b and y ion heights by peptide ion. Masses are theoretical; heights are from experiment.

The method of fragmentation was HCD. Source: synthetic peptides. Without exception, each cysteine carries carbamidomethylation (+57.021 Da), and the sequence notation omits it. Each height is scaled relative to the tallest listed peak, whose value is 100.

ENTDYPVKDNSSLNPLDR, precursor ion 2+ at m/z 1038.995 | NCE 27
175.119	28	y1
244.093	3	b2
290.146	3	y2
345.140	1	b3
403.230	1	y3
460.167	11	b4
500.283	18	y4
614.326	7	y5
623.231	12	b5
629.823	6	y11++
720.284	2	b6
727.410	4	y6
727.884	44	y13++
809.415	100	y14++
814.442	5	y7
819.352	3	b7
866.929	5	y15++
901.474	6	y8
917.453	12	y16++
947.447	1	b8
974.474	14	y17++
1015.517	17	y9
1062.474	9	b9
1130.544	26	y10
1176.517	3	b10
1258.639	17	y11
1263.549	1	b11
1357.707	7	y12
1454.760	60	y13
1463.665	2	b13
1577.708	6	b14
1617.823	5	y14
1732.850	2	y15
1787.845	1	b16
1902.872	11	b17

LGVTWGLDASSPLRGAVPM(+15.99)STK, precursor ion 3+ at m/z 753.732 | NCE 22
147.113	3	y1
171.113	8	b2
270.181	17	b3
371.229	20	b4
557.308	15	b5
579.281	7	y5
586.826	5	y11++
630.342	10	y12++
673.858	10	y13++
709.377	18	y14++
766.891	36	y15++
823.433	20	y16++
851.943	100	y17++
944.983	52	y18++
995.507	40	y19++
1073.552	7	y21++

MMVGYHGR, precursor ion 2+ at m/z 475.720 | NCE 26
175.119	4	y1
232.140	6	y2
263.088	58	b2
266.635	1	y4++
295.146	6	y5++
344.680	47	y6++
362.157	8	b3
369.199	13	y3
410.200	26	y7++
419.178	2	b4
532.263	10	y4
582.241	1	b5
589.284	76	y5
688.353	100	y6
719.300	2	b6
819.393	23	y7

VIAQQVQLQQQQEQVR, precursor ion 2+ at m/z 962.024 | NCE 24
175.119	46	y1
213.160	30	b2
274.187	27	y2
284.197	11	b3
402.246	37	y3
412.255	22	b4
531.289	43	y4
540.314	53	b5
578.807	1	y9++
639.382	61	b6
642.836	3	y10++
659.347	42	y5
692.371	2	y11++
756.400	10	y12++
767.441	33	b7
787.406	49	y6
820.429	22	y13++
855.948	31	y14++
880.525	39	b8
912.490	2	y15++
915.464	73	y7
1008.584	20	b9
1043.523	94	y8
1136.642	13	b10
1156.607	63	y9
1264.701	8	b11
1284.666	100	y10
1383.734	49	y11
1392.759	5	b12
1511.792	23	y12
1521.802	5	b13
1639.851	2	y13
1649.861	3	b14
1710.888	4	y14
1748.929	5	b15

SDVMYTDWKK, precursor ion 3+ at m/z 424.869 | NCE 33
147.113	60	y1
203.066	77	b2
231.147	9	y3++
275.208	47	y2
288.661	2	y4++
302.135	30	b3
420.716	15	y6++
433.175	3	b4
461.287	60	y3
486.236	25	y7++
535.771	2	y8++
576.314	36	y4
677.362	82	y5
840.425	100	y6
971.466	40	y7

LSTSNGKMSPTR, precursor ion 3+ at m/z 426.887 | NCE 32
175.119	38	y1
201.123	16	b2
360.197	6	y6++
373.219	33	y3
388.708	15	y7++
445.729	17	y8++
460.251	55	y4
489.245	44	y9++
539.769	40	y10++
583.285	65	y11++
591.292	100	y5
719.387	18	y6
776.408	31	y7
890.451	20	y8
977.483	23	y9

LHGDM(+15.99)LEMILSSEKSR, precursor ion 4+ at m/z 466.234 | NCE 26
175.119	2	y1
212.103	5	b4++
251.150	8	b2
262.151	2	y2
285.621	19	b5++
303.664	3	y5++
342.163	3	b6++
347.180	19	y6++
350.859	2	y9+++
390.246	6	y3
403.722	50	y7++
406.684	5	b7++
423.199	14	b4
460.264	50	y8++
519.289	5	y4
525.784	100	y9++
570.234	66	b5
590.306	42	y10++
606.321	19	y5
646.848	8	y11++
683.318	36	b6
693.353	49	y6
720.365	3	y12++
806.437	44	y7
812.361	18	b7
919.521	6	y8
943.401	3	b8

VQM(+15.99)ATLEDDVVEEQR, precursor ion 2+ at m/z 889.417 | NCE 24
175.119	13	y1
228.134	70	b2
303.178	21	y2
375.170	39	b3
432.220	28	y3
446.207	24	b4
547.254	16	b5
561.263	52	y4
660.331	63	y5
660.339	63	b6
759.400	19	y6
775.854	38	y13++
789.381	11	b7
839.883	17	y14++
874.427	17	y7
904.408	5	b8
989.453	58	y8
1019.435	4	b9
1118.496	100	y9
1118.503	100	b10
1217.572	3	b11
1231.580	69	y10
1332.628	49	y11
1346.614	4	b12
1403.665	50	y12
1550.700	41	y13

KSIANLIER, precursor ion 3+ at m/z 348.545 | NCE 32
175.119	71	y1
209.126	2	y3++
216.134	3	b2
304.162	100	y2
329.218	20	b3
400.255	16	b4
417.246	65	y3
514.298	13	b5
530.330	11	y4
627.382	7	b6
644.373	2	y5